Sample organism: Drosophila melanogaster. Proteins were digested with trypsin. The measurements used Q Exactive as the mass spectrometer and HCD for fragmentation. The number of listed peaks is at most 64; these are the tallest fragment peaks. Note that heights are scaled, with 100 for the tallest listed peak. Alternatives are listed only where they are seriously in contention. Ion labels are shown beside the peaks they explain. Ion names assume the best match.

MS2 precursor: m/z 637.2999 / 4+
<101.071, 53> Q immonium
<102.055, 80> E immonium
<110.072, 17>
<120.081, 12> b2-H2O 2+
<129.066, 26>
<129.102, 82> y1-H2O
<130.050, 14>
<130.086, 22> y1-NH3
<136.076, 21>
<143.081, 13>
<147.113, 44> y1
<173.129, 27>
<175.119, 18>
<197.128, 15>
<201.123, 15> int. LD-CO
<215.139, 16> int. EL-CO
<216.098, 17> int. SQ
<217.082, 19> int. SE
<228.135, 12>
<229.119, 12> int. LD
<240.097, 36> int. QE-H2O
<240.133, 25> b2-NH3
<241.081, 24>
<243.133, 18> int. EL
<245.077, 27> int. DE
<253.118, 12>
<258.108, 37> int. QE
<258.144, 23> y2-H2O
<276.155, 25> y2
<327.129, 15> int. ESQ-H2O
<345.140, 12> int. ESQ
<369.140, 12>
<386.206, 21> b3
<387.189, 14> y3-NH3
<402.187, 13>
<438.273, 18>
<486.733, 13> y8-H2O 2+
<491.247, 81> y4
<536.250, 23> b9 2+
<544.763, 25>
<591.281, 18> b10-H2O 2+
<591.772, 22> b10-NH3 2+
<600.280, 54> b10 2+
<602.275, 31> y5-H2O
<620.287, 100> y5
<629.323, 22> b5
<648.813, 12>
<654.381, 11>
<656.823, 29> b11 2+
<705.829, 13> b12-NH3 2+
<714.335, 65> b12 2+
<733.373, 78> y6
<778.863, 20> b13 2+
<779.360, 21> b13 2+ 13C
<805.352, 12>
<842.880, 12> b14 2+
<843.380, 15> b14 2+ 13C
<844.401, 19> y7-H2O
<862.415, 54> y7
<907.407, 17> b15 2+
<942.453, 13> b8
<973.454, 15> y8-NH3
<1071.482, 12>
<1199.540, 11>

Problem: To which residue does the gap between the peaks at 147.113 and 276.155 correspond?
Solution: Gap 129.042: glutamate (E), residue mass 129.043.

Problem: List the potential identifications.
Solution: KQEKDPSEEQLDEQELESQEK
Chance of being right: 0.99